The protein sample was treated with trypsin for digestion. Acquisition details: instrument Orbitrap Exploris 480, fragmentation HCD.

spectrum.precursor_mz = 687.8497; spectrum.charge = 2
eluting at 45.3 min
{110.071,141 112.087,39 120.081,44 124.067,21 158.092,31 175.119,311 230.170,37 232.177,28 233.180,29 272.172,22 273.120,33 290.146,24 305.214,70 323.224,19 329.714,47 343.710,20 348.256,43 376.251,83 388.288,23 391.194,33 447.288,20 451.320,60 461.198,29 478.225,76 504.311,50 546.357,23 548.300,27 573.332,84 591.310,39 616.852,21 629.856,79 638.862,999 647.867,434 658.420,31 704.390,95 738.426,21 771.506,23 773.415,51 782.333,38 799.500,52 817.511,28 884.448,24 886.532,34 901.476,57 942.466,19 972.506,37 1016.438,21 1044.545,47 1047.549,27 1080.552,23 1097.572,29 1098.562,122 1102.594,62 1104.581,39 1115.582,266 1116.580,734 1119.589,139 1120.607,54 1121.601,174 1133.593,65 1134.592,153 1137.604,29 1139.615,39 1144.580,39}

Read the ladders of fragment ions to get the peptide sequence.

The precursor's neutral mass is 1373.685 Da, given m/z 687.8497 and charge 2+.

y ladder (C-terminus first), start = water + proton (19.018):
y1 175.119: +156.101 = R
y2 290.146: +115.027 = D
y3 391.194: +101.048 = T
y4 478.225: +87.031 = S
y5 591.310: +113.085 = L/I
y6 704.390: +113.080 = L/I
MH+ minus the last y ion: 670.30 = a gap, left open

b ladder from the N-terminus, baseline proton = 1.007:
b1 376.251: +375.244 = A with the terminal +304.21
b2 504.311: +128.060 = Q

From b 504.311, y 704.390 and the neutral mass: 167.00 = S(+79.97)

Sequence matched: [+304.2071]-AQS[+79.9663]LLSTDR (theoretical mass 1373.688 Da). The ladders do not distinguish L from I.

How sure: almost certain
Assigned peaks: 175.119 [y1], 290.146 [y2], 391.194 [y3], 478.225 [y4], 591.310 [y5], 704.390 [y6], 376.251 [b1], 504.311 [b2], 158.092 [y1-17], 273.120 [y2-17], 461.198 [y4-17], 773.415 [y7-98], 901.476 [y8-98], 573.332 [b3-98], 799.500 [b5-98], 886.532 [b6-98], 348.256 [a1], 638.862 [parent-98^2+], 112.087 [R-17 immonium], 305.214 [whole tag]